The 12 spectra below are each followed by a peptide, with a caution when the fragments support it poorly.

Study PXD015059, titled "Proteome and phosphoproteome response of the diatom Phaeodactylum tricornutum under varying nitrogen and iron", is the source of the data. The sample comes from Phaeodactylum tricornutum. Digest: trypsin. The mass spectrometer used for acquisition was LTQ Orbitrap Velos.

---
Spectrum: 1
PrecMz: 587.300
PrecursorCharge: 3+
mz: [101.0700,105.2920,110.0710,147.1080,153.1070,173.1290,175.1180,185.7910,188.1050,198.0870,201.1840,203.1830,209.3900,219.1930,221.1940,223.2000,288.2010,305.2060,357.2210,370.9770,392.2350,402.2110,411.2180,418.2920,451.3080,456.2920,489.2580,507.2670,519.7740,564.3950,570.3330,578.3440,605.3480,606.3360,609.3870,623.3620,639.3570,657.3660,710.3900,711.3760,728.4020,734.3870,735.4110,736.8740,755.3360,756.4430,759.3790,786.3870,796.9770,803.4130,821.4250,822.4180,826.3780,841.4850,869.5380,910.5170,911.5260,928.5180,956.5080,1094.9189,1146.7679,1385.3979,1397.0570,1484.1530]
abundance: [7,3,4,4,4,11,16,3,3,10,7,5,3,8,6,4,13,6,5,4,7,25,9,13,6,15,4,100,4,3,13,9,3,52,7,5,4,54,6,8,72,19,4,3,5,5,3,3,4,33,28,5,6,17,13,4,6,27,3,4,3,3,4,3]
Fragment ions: {"Q immonium": 101.0700, "y1": 175.1180, "y2": 288.2010, "y3-H3PO4": 357.2210, "y4-H3PO4": 456.2920, "b2-H2O": 489.2580, "b2": 507.2670, "y5-H3PO4": 570.3330, "a3": 578.3440, "b3": 606.3360, "y6-H3PO4": 657.3660, "y7-H3PO4": 728.4020, "b4": 734.3870, "y6": 755.3360, "b5-H2O": 803.4130, "b5": 821.4250, "y7": 826.3780, "y8-H3PO4": 841.4850, "y9-H3PO4": 928.5180}
Best hit: (itraq8)-SDVQSLASNVS(ph)LR
Confidence: 0.99
Chemical formula: C63[13C]7H123N21[15N]O28P; Backbone bonds with an ion: 8 of 12

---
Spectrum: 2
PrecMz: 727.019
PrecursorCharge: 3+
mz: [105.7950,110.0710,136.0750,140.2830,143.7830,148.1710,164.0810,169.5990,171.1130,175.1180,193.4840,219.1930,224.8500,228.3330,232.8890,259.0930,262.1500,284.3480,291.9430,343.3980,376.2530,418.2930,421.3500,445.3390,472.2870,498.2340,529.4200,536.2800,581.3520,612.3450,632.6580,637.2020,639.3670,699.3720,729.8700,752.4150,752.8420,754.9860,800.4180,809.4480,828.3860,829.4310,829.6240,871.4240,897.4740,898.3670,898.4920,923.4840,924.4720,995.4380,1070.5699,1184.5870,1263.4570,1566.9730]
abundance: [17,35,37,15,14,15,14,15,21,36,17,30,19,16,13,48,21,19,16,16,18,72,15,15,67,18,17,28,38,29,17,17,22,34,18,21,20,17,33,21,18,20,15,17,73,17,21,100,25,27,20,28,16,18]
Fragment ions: {"Y immonium": 136.0750, "y1": 175.1180, "y2": 262.1500, "b1": 418.2930, "y4": 472.2870, "y9(2+)": 498.2340, "b2": 581.3520, "y6-H3PO4": 612.3450, "y7-H3PO4": 699.3720, "b5": 752.4150, "y8-H3PO4": 800.4180, "b6": 809.4480, "y9-H3PO4": 897.4740, "b7": 923.4840, "y9": 995.4380, "b8": 1070.5699, "b9": 1184.5870}
Best hit: (itraq8)-LYGGGGNFNPTSAS(ph)PLSR
Confidence: 0.98
Chemical formula: C85[13C]7H144N26[15N]O32P; Backbone bonds with an ion: 10 of 17

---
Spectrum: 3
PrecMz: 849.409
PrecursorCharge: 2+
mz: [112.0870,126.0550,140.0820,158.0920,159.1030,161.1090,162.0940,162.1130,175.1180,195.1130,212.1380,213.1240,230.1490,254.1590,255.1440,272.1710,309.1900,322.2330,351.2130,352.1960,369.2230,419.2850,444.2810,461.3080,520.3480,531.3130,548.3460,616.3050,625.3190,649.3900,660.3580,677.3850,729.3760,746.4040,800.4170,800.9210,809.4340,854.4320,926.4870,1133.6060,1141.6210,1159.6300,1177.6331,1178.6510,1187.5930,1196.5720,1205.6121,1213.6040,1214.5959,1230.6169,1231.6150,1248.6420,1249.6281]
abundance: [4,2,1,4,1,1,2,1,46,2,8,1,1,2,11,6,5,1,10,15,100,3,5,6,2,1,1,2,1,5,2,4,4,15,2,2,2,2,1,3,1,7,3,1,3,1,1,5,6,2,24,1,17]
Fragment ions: {"R-NH3 immonium": 112.0870, "y1-NH3": 158.0920, "y1": 175.1180, "PP internal": 195.1130, "y2-H2O": 254.1590, "y2-NH3": 255.1440, "y2": 272.1710, "y3-H2O": 351.2130, "y3-NH3": 352.1960, "y3": 369.2230, "b1": 461.3080, "a2": 520.3480, "b2-NH3": 531.3130, "b2": 548.3460, "a3": 649.3900, "b3-NH3": 660.3580, "b3": 677.3850, "b4-H3PO4": 746.4040, "precursor-H3PO4(2+)": 800.4170, "precursor-H3PO4(2+) 13C": 800.9210, "y8": 854.4320, "b9-H3PO4": 1231.6150}
Best hit: (itraq8)-RSES(ph)PTATDPPR
Confidence: 0.99
Chemical formula: C60[13C]7H113N21[15N]O27P; Backbone bonds with an ion: 7 of 11

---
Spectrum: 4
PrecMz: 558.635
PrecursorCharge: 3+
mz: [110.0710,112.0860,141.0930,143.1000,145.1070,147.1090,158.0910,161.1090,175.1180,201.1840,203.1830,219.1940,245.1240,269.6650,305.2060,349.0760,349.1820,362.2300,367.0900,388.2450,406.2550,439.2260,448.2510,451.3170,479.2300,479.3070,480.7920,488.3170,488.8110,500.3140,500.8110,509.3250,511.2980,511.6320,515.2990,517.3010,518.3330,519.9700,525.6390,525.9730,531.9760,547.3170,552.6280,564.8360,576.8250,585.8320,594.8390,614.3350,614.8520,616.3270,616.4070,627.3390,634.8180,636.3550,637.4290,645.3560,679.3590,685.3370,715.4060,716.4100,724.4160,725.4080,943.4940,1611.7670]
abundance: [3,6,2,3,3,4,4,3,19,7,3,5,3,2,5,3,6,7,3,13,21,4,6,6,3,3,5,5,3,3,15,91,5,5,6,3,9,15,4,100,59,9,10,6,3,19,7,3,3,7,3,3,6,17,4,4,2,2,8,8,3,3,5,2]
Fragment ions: {"R-NH3 immonium": 112.0860, "y1-NH3": 158.0910, "y1": 175.1180, "y2-NH3": 245.1240, "y3": 349.1820, "b1": 406.2550, "y4": 448.2510, "y8(2+)": 479.2300, "b6(2+)": 480.7920, "b7-H3PO4(2+)": 515.2990, "precursor-H3PO4(3+)": 525.9730, "y5": 547.3170, "precursor-H2O(3+)": 552.6280, "b8-H3PO4(2+)": 564.8360, "y11-H3PO4(2+)": 585.8320, "y11(2+)": 634.8180}
Best hit: (itraq8)-TPITSRS(ph)VVSSR
Confidence: 0.90
Competing matches: (itraq8)-TPITS(ph)RSVVSSR, probability 0.05
The site of the modification is ambiguous.
Chemical formula: C60[13C]7H121N21[15N]O25P; Backbone bonds with an ion: 7 of 11; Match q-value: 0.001

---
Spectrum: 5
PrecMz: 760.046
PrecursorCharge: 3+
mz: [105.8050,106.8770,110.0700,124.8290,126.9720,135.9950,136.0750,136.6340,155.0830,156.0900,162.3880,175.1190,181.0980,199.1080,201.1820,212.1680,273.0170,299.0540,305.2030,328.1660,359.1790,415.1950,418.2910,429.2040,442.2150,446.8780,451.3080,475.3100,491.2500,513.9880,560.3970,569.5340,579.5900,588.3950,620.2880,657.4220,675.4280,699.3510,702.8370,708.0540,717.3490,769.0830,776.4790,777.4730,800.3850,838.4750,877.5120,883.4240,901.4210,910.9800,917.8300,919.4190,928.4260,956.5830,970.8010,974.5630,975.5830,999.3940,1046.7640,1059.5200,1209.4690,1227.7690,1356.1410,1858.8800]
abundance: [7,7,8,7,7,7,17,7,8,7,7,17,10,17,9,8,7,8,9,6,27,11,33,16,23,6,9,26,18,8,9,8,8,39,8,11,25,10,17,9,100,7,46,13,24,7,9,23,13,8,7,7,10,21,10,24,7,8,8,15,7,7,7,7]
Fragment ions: {"y1": 175.1190, "y6(2+)": 359.1790, "b1": 418.2910, "b2": 475.3100, "y4": 491.2500, "a3": 560.3970, "b3": 588.3950, "y5": 620.2880, "b4-H2O": 657.4220, "b4": 675.4280, "y6-H2O": 699.3510, "y13-H3PO4(2+)": 702.8370, "y6": 717.3490, "b5": 776.4790, "y7-H3PO4": 800.3850, "y8-H3PO4": 901.4210, "b7-H2O": 956.5830, "b7": 974.5630, "y8": 999.3940, "y10-H3PO4": 1059.5200}
Best hit: (itraq8)-IGISTPTFSATT(ph)PESTQR
Confidence: 0.95
Chemical formula: C88[13C]7H157N25[15N]O36P; Backbone bonds with an ion: 11 of 17

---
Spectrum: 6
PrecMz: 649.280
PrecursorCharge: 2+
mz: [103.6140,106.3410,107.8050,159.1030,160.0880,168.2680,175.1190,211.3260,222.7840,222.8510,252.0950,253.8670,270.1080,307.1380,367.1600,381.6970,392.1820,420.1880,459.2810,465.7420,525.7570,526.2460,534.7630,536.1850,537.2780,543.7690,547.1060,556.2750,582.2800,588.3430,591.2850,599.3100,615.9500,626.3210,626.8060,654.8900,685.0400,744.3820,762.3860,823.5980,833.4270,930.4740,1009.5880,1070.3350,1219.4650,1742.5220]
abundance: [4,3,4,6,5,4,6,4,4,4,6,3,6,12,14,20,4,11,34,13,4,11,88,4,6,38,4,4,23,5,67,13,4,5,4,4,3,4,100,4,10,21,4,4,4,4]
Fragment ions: {"y1": 175.1190, "b3-H3PO4": 270.1080, "b4-H3PO4": 367.1600, "y6(2+)": 381.6970, "y8(2+)": 465.7420, "y4": 537.2780, "y10-H3PO4(2+)": 543.7690, "y6-H2O": 744.3820, "y6": 762.3860, "y7": 833.4270, "y8": 930.4740}
Best hit: (ac)-ASS(ph)PAPQNTFR
Confidence: 0.90
Competing matches: (ac)-AS(ph)SPAPQNTFR, probability 0.05
The site of the modification is ambiguous.
Chemical formula: C52H81N16O21P; Backbone bonds with an ion: 5 of 10

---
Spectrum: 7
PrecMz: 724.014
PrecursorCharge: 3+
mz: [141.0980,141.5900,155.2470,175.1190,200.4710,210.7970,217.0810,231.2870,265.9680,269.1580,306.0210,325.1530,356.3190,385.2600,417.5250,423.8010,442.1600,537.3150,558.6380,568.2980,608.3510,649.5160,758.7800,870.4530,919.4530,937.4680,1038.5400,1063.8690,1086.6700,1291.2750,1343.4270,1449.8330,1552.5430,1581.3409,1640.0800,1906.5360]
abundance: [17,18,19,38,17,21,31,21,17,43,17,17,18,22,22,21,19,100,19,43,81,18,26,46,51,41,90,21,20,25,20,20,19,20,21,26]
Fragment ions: {"y1": 175.1190, "y5(2+)": 269.1580, "y5": 537.3150, "y11(2+)": 568.2980, "y6": 608.3510, "y8": 870.4530, "b7-H3PO4": 937.4680, "y10": 1038.5400}
Best hit: (itraq8)-NTS(ph)FGSGPPAFDAPPPAR
Confidence: 0.45
Competing matches: (itraq8)-NT(ph)SFGSGPPAFDAPPPAR, probability 0.30; (itraq8)-NTSFGS(ph)GPPAFDAPPPAR, probability 0.15
The site of the modification is ambiguous.

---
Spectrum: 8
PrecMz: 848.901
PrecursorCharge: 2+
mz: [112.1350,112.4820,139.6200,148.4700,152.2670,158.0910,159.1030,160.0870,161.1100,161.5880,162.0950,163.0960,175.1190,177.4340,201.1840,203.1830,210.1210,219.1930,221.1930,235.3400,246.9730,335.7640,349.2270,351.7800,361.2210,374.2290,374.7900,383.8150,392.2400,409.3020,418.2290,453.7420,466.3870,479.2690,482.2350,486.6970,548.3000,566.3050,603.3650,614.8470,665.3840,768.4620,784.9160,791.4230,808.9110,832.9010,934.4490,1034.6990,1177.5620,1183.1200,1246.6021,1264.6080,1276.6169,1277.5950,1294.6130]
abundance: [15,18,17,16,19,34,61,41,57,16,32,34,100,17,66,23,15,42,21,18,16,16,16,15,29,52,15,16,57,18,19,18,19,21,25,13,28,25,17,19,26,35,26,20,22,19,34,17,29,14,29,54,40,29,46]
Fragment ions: {"y1-NH3": 158.0910, "y1": 175.1190, "y3": 361.2210, "b1": 392.2400, "b2": 479.2690, "b3-H2O": 548.3000, "b3": 566.3050, "b4": 665.3840, "y10-H3PO4": 934.4490}
Best hit: (itraq8)-SSSVTS(ph)AASSSVSR
Confidence: 0.35
Competing matches: (itraq8)-SSSVT(ph)SAASSSVSR, probability 0.25; (itraq8)-SSSVTSAASSS(ph)VSR, probability 0.10; (itraq8)-SSSVTSAAS(ph)SSVSR, probability 0.10; another sequence or form, probability 0.20
The site of the modification is ambiguous.

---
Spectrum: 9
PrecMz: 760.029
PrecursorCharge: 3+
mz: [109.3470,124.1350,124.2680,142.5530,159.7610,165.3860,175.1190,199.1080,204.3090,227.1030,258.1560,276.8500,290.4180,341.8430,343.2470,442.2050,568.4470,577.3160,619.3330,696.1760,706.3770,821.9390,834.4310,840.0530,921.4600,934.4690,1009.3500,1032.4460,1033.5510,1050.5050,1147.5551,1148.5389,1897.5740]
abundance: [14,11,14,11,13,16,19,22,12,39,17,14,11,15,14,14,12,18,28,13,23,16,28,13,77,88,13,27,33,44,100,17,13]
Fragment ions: {"y1": 175.1190, "PE-CO internal": 199.1080, "PE internal": 227.1030, "y2-H2O": 258.1560, "b4-H3PO4": 619.3330, "y6": 706.3770, "y8": 834.4310, "y9": 921.4600, "b7-H3PO4": 934.4690, "b7": 1032.4460, "b8-H3PO4": 1033.5510, "y10": 1050.5050, "y11": 1147.5551}
Best hit: (itraq8)-SAS(ph)SLSDVPESGAELTSTR
Confidence: 0.30
Competing matches: (itraq8)-SASS(ph)LSDVPESGAELTSTR, probability 0.30; (itraq8)-S(ph)ASSLSDVPESGAELTSTR, probability 0.20; (itraq8)-SASSLS(ph)DVPESGAELTSTR, probability 0.10
The site of the modification is ambiguous.

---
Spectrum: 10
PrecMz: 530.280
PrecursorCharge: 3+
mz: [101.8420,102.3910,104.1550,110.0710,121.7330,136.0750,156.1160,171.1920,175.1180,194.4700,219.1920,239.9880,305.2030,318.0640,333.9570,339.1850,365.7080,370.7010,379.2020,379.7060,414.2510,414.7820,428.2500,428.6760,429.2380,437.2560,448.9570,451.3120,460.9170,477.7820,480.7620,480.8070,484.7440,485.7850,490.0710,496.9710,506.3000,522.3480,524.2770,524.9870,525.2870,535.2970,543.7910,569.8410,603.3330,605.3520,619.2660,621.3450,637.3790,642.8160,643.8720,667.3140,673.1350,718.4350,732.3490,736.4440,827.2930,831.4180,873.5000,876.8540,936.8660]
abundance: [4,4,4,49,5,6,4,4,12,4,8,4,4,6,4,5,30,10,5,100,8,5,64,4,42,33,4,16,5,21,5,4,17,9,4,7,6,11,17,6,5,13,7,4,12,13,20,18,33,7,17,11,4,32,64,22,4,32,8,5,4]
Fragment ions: {"H immonium": 110.0710, "y1": 175.1180, "b5-H2O(2+)": 370.7010, "b5(2+)": 379.7060, "b6(2+)": 429.2380, "y8(2+)": 484.7440, "b7(2+)": 485.7850, "precursor-H2O(3+)": 524.2770, "b4-H2O": 603.3330, "y5": 619.2660, "b4": 621.3450, "y6": 732.3490, "y7": 831.4180}
Best hit: (itraq8)-GASTHVLDEAER
Confidence: 0.85
Competing matches: another sequence or form, probability 0.15
Chemical formula: C59[13C]7H109N20[15N]O24; Backbone bonds with an ion: 5 of 11; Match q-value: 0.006

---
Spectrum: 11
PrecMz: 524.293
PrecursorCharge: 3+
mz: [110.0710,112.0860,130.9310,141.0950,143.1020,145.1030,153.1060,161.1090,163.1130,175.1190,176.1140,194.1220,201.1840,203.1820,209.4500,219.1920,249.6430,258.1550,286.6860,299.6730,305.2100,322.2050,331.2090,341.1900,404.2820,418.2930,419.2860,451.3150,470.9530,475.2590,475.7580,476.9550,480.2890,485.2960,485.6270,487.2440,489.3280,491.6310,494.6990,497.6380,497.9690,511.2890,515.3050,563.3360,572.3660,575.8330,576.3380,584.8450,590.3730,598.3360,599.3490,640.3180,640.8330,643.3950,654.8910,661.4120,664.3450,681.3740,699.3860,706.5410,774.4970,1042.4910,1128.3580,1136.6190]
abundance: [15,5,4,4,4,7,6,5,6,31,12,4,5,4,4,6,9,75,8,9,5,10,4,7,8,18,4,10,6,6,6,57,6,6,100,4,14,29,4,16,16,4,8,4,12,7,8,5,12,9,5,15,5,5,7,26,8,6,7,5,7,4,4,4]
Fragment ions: {"R-NH3 immonium": 112.0860, "y1": 175.1190, "y4-NH3(2+)": 249.6430, "y4(2+)": 258.1550, "y5-H3PO4(2+)": 299.6730, "tag ion": 305.2100, "PSR internal": 341.1900, "b1": 418.2930, "b2": 489.3280, "precursor-H3PO4(3+)": 491.6310, "y4": 515.3050, "b3-H2O": 572.3660, "b3": 590.3730, "y5-H3PO4": 598.3360, "b4-H2O": 643.3950, "b4": 661.4120, "y6-H3PO4": 699.3860, "b5": 774.4970}
Best hit: (itraq8)-LATALTT(ph)PSRR
Confidence: 0.98
Chemical formula: C57[13C]7H116N20[15N]O22P; Backbone bonds with an ion: 7 of 10

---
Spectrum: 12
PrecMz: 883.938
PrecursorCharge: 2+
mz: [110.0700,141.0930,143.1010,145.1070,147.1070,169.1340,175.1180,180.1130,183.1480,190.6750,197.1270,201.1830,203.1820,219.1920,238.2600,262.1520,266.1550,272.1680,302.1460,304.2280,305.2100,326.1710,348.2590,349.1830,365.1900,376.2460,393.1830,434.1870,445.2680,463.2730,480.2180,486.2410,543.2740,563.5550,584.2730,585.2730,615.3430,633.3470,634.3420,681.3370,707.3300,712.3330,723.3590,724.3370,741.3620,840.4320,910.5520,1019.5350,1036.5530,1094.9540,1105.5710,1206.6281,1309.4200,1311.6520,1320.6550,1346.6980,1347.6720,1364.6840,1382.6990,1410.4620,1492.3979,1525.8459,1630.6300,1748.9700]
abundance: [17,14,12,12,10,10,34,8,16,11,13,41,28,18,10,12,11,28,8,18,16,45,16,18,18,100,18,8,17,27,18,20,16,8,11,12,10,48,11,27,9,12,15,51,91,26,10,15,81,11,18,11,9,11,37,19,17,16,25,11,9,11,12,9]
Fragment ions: {"H immonium": 110.0700, "PV-CO internal": 169.1340, "y1": 175.1180, "PV internal": 197.1270, "y2": 262.1520, "tag ion": 305.2100, "a1": 348.2590, "y3": 349.1830, "b1": 376.2460, "b2-H2O": 445.2680, "b2": 463.2730, "PTGHS internal": 480.2180, "y4": 486.2410, "b4-H3PO4": 633.3470, "y7-H2O": 723.3590, "y7-NH3": 724.3370, "y7": 741.3620, "y8": 840.4320, "y10-NH3": 1019.5350, "y10": 1036.5530, "b8-H2O": 1105.5710}
Best hit: (itraq8)-ASTS(ph)PVVPTGHSSR
Confidence: 0.98
Chemical formula: C64[13C]7H120N22[15N]O27P; Backbone bonds with an ion: 9 of 13